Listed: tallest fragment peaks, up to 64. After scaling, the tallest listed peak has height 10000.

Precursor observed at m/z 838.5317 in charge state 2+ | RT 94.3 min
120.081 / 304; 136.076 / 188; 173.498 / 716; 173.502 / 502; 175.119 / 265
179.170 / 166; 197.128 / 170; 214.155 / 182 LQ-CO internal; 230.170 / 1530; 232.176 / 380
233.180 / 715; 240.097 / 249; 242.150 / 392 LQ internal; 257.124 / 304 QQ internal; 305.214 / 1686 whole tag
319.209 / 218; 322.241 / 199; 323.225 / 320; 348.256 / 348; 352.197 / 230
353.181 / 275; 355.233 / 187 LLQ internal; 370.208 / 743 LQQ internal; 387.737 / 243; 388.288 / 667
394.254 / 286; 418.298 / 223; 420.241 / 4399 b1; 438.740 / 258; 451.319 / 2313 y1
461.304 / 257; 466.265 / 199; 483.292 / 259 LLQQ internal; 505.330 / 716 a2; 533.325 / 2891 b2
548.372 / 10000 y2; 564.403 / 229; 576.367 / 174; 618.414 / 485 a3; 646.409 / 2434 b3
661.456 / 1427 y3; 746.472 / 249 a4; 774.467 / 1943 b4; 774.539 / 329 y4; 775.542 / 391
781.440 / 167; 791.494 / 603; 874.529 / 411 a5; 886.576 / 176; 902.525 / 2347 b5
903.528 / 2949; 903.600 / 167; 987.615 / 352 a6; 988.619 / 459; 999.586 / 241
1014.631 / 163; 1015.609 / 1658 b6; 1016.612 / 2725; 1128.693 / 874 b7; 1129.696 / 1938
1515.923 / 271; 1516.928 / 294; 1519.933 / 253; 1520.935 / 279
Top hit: (+304.21)-DLLQQLLPK(+304.21)
Reliability: almost certain
Modifications: a TMTpro tag on the N-terminus and a TMTpro tag on K9; Formula: C65[13C]14H136N14[15N]4O20; Theoretical neutral mass: 1675.0529 Da; Share of listed intensity explained: 64%; Bonds covered: 8 of 8; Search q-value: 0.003; Taxon: Rattus norvegicus; Precursor neutral mass: 1675.049 Da

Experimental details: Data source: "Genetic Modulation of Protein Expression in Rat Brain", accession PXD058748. The sample was sourced from Rattus norvegicus. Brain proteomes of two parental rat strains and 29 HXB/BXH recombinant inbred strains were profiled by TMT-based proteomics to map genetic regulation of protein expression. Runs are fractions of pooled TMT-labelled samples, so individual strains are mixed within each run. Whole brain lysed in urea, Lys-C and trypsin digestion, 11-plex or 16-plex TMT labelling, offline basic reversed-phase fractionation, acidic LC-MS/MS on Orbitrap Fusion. The peptides result from digestion with trypsin. Tandem mass spectra were obtained on Orbitrap Fusion by means of HCD fragmentation.